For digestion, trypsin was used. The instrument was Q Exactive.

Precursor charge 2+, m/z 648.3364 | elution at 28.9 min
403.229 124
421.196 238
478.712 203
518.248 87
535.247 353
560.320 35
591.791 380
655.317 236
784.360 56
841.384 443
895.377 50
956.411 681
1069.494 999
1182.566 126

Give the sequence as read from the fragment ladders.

Precursor m/z 648.3364, charge 2+, neutral mass 1294.658 Da.

y series | from C-terminus | start H2O + H+ (19.018):
y? 403.229: +384.211 = unidentified residues
y? 518.248: +115.019 = D
y? 655.317: +137.069 = H
y? 784.360: +129.043 = E
y? 841.384: +57.024 = G
y? 956.411: +115.027 = D
y? 1069.494: +113.083 = L/I
y? 1182.566: +113.072 = L/I
How far from the last y ion to MH+? 113.10 = L/I

Result: LLLDGEHD[gap 384.211], incomplete where a mass is shown. L is written for L/I.

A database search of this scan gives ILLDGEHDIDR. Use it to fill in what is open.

IDR weighs 384.212, for the gap of 384.211.
Total: 1294.652 Da calculated, 1294.658 Da from the precursor.

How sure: very high
Ions assigned:
y3: 403.229
y7(2+): 421.196
y8(2+): 478.712
y4: 518.248
y9(2+): 535.247
y10(2+): 591.791
y5: 655.317
y6: 784.360
y7: 841.384
y8: 956.411
y9: 1069.494
y10: 1182.566